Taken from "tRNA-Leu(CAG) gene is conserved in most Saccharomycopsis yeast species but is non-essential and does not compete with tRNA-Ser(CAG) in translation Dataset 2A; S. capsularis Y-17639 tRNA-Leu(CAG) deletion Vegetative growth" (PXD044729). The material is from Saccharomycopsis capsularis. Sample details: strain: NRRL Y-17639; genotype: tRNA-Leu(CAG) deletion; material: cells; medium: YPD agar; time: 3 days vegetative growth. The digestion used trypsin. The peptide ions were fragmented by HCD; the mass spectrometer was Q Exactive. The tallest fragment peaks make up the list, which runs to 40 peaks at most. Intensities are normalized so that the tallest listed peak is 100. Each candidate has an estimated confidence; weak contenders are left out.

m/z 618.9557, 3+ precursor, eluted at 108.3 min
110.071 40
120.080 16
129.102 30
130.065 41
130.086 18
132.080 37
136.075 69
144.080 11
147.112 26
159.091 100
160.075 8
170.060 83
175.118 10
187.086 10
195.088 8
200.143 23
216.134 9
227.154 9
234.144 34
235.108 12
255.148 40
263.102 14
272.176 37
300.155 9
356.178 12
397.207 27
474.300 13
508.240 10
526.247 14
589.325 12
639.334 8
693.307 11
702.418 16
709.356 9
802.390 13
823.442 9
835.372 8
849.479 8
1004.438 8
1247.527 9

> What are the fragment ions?
* 147.112 = y1
* 234.144 = y2
* 397.207 = y3
* 526.247 = y4
* 639.334 = y5
* 802.390 = y6
* 1004.438 = y8
* 129.102 = y1-H2O
* 130.086 = y1-NH3
* 216.134 = y2-H2O
* 508.240 = y4-H2O
* 272.176 = a2
* 195.088 = internal HG
* 110.071 = immonium H
* 136.075 = immonium Y
* 159.091 = immonium W

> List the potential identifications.
WLGNHGWSDYLEYSK [confident]

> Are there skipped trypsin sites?
There are none.

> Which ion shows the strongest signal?
The peak at m/z 159.091 belongs to immonium W, i.e. the immonium ion of tryptophan.